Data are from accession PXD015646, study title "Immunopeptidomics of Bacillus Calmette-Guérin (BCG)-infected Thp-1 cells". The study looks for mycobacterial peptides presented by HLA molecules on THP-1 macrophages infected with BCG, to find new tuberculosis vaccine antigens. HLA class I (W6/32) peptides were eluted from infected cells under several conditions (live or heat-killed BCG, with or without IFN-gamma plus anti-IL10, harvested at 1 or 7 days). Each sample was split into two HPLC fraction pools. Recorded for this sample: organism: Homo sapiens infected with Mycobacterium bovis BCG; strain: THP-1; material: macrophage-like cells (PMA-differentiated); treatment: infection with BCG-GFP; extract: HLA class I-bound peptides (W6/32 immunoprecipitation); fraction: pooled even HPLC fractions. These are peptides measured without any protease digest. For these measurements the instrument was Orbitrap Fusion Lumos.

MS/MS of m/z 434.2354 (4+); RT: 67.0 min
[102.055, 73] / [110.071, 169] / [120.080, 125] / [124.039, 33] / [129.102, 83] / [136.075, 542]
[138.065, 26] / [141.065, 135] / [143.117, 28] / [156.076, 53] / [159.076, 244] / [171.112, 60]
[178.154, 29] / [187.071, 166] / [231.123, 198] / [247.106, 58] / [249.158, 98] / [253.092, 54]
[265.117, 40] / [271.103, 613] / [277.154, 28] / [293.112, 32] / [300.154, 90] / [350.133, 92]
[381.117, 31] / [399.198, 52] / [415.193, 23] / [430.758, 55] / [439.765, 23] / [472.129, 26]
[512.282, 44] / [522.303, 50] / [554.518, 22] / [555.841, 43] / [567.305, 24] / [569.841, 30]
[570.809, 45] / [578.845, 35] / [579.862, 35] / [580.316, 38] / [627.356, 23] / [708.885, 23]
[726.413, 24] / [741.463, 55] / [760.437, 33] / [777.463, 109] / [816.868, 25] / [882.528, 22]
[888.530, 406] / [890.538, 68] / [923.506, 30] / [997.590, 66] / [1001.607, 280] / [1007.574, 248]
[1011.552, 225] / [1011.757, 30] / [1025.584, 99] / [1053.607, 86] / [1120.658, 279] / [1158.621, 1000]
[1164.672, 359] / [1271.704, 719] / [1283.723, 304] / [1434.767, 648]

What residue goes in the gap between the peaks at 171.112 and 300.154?
The step is 129.042; glutamate (E) has residue mass 129.043 and matches it.

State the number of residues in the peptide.
The peptide has 14 residues.

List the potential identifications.
LGEYLFERLTLKHD [confident]

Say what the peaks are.
| m/z | ion |
|---|---|
| 1158.62 | y9 |
| 1271.70 | y10 |
| 1434.77 | y11 |
| 271.10 | y2 |
| 136.08 | immonium Y |
| 159.08 | internal GE-CO |
| 1011.55 | y8 |
| 110.07 | immonium H |
| 187.07 | internal GE |
| 120.08 | immonium F |
| 249.16 | internal YL-CO |
| 350.13 | internal GEY |
| 300.15 | b3 |
| 102.06 | immonium E |
| 171.11 | b2 |
| 253.09 | y2-H2O |
| 399.20 | y3 |
| 570.81 | y9-H2O++ |
| 512.28 | y4 |
| 265.12 | internal EY-CO |
| 293.11 | internal EY |
| 277.15 | internal YL |
| 143.12 | a2 |
| 726.41 | y6 |
| 627.36 | y10-H2O++ |
| 708.89 | y11-H2O++ |

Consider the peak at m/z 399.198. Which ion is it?
The ion y3 gives the peak at m/z 399.198; it corresponds to the last 3 residues (KHD), charge 1+.

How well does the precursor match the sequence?
Taking 434.2360 as the calculated m/z, the error equals -1.3 ppm.